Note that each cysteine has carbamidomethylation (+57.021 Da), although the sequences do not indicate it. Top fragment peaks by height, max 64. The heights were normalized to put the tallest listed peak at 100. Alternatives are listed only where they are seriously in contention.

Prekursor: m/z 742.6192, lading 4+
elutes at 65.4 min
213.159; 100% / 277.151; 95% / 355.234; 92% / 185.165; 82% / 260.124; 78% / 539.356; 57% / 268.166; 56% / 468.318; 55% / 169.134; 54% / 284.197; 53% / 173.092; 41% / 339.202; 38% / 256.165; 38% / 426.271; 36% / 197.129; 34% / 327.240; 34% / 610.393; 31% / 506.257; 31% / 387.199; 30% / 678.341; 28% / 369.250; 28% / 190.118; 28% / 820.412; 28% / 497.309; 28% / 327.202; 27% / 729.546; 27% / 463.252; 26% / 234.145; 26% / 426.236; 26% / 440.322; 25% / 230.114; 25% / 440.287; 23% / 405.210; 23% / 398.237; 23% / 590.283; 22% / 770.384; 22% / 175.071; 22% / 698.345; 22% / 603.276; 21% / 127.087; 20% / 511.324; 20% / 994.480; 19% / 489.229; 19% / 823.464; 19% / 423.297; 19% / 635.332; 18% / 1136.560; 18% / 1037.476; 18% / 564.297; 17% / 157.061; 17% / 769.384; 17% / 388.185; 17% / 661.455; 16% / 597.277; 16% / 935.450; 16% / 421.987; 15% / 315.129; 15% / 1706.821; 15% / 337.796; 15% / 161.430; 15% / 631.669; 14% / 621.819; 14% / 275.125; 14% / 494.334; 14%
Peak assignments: -
Assignment: not identified

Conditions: Proteins were digested with trypsin. The instrument in this experiment was Orbitrap Exploris 480; ions were fragmented by HCD.